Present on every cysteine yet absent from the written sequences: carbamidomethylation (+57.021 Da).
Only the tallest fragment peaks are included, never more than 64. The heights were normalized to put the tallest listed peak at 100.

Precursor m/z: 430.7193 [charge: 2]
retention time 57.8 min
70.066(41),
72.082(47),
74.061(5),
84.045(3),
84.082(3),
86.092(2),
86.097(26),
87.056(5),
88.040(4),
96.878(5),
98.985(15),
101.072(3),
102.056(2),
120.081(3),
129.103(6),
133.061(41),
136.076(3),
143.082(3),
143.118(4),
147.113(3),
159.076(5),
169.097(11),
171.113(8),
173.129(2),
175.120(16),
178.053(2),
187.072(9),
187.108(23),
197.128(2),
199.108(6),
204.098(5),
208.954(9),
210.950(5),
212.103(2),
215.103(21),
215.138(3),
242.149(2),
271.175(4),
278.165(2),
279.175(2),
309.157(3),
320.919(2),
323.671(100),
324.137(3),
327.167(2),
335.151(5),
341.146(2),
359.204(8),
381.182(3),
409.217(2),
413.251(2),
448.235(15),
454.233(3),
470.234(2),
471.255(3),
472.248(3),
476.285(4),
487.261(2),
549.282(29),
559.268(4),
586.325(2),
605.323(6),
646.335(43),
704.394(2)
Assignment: VDPTLCR (prob. 99%)
Modifications: only the fixed ones
Monoisotopic mass: 859.4222 Da
Mass error: +2.2 ppm
Cleavages seen: 6 of 6
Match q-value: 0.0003
Protein match: Eukaryotic translation initiation factor 2 subunit gamma (GCD11, P32481)
Neutral mass: 859.424 Da
Residues whose order the peaks leave open: none
What each peak is: 70.066 (immonium P); 72.082 (immonium V); 74.061 (immonium T); 86.097 (immonium L/I); 88.040 (immonium D); 171.113 (int. PT-CO); 175.120 (y1); 187.108 (a2); 197.128 (int. TL-H2O); 199.108 (int. PT); 215.103 (b2); 215.138 (int. TL); 323.671 (y5 2+); 335.151 (y2); 381.182 (y6 2+); 448.235 (y3); 549.282 (y4); 646.335 (y5)

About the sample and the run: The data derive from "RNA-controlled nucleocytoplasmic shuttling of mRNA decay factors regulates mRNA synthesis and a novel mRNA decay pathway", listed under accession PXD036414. The biological material was derived from Saccharomyces cerevisiae. Conditions of this sample: treatment: anti-FLAG pull-down (bait Xrn1-FLAG); extract: SDS-PAGE in-gel tryptic digest. Enzyme used for proteolysis: trypsin. How were the spectra acquired? On Q Exactive, using HCD.